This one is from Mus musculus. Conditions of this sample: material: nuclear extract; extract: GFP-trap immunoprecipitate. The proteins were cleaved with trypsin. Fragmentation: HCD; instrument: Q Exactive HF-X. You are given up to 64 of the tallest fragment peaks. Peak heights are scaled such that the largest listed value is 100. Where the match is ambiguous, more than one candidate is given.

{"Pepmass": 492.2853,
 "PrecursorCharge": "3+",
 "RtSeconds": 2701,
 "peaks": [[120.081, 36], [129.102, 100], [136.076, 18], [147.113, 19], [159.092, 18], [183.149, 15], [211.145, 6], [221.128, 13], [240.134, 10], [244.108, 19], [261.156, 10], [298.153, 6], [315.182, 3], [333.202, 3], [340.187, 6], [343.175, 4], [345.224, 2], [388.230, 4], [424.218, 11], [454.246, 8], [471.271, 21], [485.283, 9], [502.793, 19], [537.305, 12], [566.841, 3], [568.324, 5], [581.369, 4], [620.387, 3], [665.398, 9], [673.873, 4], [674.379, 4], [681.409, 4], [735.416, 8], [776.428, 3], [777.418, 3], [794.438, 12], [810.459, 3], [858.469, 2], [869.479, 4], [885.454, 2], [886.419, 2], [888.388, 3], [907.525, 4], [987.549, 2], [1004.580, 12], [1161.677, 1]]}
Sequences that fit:
1. KWGVPIEKIYNK (99%)
Precursor error: -0.2 ppm
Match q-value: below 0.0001
Residues whose order the peaks leave open: G3-V4
Fragment ions: 129.10 y1-H2O+, 471.27 b4+, 502.79 y8++, 244.11 internal-WG, 147.11 y1+, 159.09 W immonium, 136.08 Y immonium, 183.15 internal-PI-CO, 1004.58 y8+, 537.31 y4+, 794.44 y6+, 424.22 y3+, 261.16 y2+, 665.40 y5+, 454.25 b4-NH3+, 211.15 internal-PI, 340.19 internal-PIE, 298.15 b2-NH3+, 568.32 b5+, 581.37 internal-PIEKI, 343.18 internal-WGV, 681.41 b6+, 674.38 y11++ isotope, 907.53 y7+, 673.87 y11++, 333.20 y5++, 776.43 y6-H2O+, 777.42 y6-NH3+, 315.18 b2+, 987.55 y8-NH3+